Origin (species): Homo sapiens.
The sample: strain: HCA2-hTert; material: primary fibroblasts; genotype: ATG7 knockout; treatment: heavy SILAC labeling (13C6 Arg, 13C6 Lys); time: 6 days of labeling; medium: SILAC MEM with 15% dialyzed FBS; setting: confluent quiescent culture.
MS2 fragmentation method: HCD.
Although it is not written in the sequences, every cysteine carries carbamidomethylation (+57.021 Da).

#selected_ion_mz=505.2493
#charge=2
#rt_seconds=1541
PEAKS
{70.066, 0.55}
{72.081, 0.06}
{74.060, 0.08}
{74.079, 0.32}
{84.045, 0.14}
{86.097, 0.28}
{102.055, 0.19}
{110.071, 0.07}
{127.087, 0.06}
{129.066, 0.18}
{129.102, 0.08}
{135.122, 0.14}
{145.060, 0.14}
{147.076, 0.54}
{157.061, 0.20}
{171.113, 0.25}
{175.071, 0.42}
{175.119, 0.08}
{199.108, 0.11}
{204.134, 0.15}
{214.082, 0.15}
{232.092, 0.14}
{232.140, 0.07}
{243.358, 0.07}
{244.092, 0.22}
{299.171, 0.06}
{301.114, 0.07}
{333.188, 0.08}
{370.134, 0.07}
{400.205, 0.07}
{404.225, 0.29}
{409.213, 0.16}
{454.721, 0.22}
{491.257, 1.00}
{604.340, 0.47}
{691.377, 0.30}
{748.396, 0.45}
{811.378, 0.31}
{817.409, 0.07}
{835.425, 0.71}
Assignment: SSSGSLSATGR (firm, 99%)
Modified residues: none
Monoisotopic mass: 1008.4836 Da
Precursor error: +0.4 ppm
Explained intensity: 66%
Bonds covered: 9 of 10
Species: Homo sapiens
Observed mass: 1008.484 Da
Order taken from the database: none
Identified fragments:
y1	175.119
y2	232.140
y3	333.188
y4	404.225
y5	491.257
y6	604.340
y7	691.377
y8	748.396
y9	835.425
b2	175.071
y9-H2O	817.409
y9-H2O++	409.213
b2-H2O	157.061
b3-H2O	244.092
b4-H2O	301.114
a2	147.076
internal-SG	145.060
internal-SSG-H2O	214.082
internal-SSG	232.092
immonium T	74.060
immonium L/I	86.097